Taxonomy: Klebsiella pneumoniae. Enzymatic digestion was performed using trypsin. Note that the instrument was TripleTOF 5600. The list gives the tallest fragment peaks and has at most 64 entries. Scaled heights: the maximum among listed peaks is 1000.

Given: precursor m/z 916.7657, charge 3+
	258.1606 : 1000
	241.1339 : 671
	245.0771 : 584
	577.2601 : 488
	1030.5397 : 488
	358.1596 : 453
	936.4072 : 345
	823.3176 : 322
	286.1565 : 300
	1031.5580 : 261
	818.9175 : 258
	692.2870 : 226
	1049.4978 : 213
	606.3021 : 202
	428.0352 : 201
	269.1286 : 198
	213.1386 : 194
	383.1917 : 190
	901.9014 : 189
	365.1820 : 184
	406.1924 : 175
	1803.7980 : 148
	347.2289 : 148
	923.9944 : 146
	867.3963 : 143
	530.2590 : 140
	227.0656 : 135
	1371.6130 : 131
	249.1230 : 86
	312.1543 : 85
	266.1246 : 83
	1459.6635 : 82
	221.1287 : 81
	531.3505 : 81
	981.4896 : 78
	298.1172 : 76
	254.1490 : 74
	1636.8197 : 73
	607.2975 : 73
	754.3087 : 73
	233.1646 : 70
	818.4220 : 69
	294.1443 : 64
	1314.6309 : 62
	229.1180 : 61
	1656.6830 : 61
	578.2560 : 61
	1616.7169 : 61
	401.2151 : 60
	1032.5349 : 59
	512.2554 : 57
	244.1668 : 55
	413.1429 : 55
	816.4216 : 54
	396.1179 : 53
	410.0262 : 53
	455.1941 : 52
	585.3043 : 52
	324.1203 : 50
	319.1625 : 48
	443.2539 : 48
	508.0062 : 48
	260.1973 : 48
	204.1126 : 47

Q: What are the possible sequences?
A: {"WVEGLTFIGESASGHQILMDGNSGDK": "secure"}

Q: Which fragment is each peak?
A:
258.1606  a2
286.1565  b2
319.1625  y3
406.1924  y4
577.2601  y6
585.3043  b5
692.2870  y7
823.3176  y8
901.9014  y18++
936.4072  y9
1049.4978  y10
1314.6309  y12
1371.6130  y13
1616.7169  y16

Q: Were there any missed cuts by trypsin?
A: No, none.

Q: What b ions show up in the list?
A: b2 and b5.

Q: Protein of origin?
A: OsmC family protein (yhfA, A6TEZ5), residues 7 to 32.